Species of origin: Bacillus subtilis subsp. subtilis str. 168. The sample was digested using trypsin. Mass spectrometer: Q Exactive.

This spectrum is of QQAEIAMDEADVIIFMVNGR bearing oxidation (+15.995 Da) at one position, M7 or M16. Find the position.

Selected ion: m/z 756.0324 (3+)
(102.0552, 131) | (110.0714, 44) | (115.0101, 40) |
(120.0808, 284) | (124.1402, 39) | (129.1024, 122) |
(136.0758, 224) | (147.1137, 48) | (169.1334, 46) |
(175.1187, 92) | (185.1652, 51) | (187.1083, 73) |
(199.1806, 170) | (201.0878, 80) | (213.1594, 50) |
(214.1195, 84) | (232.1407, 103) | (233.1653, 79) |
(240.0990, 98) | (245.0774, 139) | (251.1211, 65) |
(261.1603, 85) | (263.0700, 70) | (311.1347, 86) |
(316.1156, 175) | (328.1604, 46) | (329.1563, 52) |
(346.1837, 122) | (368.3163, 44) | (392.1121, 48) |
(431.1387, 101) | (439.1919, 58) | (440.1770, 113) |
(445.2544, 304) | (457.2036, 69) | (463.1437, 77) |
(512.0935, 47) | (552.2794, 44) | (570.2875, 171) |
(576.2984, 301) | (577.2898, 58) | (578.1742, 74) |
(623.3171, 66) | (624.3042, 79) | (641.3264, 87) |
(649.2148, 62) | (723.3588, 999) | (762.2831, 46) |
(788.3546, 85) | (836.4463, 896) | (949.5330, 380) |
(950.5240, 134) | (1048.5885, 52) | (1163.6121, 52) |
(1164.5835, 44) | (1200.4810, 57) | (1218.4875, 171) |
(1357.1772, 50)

The modification must be on M7, not on M16, to fit y6 at 723.3588, y7 at 836.4463 and y8 at 949.5330. Site: M7. Peptide: QQAEIAM(+15.99)DEADVIIFMVNGR.

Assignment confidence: high
Fragment matches:
y6 723.3588
y7 836.4463
y8 949.5330
y4 445.2544
y5 576.2984
imm(F) 120.0808
internal DEA 316.1156
b5 570.2875
b11 1218.4875
internal DE 245.0774
imm(E) 102.0552
y3 346.1837
b4-NH3 440.1770
y2 232.1407
internal DEAD 431.1387
b2-NH3 240.0990
y1 175.1187
b6 641.3264
b3-NH3 311.1347
b7 788.3546
internal IF 261.1603
internal VN 214.1195
internal AE 201.0878
internal IF-CO 233.1653
b6-NH3 624.3042
internal M(+15.99)D 263.0700
b4 457.2036
b6-H2O 623.3171
b4-H2O 439.1919
b11-H2O 1200.4810
y10 1163.6121
y3-NH3 329.1563
y9 1048.5885
internal VI-CO 185.1652
internal VI 213.1594
internal M(+15.99)DE 392.1121
b3 328.1604
b5-H2O 552.2794